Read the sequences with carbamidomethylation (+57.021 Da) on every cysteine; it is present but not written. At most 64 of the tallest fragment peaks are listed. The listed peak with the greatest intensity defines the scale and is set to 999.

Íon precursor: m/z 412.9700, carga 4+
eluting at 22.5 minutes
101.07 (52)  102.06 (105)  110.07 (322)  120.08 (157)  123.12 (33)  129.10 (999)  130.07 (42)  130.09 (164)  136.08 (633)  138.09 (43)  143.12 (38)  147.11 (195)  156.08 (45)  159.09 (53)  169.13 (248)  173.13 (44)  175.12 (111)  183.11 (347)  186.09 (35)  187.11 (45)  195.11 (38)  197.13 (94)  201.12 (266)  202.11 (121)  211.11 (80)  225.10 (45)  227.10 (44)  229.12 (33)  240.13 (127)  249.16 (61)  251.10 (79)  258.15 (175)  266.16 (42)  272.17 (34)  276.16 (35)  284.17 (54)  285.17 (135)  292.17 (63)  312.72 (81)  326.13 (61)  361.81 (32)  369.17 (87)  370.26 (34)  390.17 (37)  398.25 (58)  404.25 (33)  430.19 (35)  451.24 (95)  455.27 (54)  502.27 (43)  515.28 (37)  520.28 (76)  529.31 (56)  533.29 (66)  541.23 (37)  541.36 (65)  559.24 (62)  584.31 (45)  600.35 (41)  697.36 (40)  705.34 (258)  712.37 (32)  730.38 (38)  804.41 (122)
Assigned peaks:
102.06 a1
129.10 y1-H2O
130.09 y1-NH3
136.08 imm. Y
147.11 y1
201.12 a2
211.11 b2-H2O
229.12 b2
258.15 y2-H2O
276.16 y2
326.13 b3-H2O
404.25 y3
451.24 y8++
515.28 y4-H2O
520.28 int. DYKI
533.29 y4
705.34 y6
730.38 b6-H2O
804.41 y7
Peptide matches:
#1 EVDYKIPVGDEKEK (confidence 90%)
Mods: none
Formula: C73H117N17O26
Monoisotopic mass: 1647.8356 Da
Intensity explained: 51%
Backbone bonds with an ion: 8 of 13

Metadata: The sample derives from Homo sapiens. Experimental condition: material: ejaculated spermatozoa. Protein digestion was performed with trypsin. Fragmentation | HCD.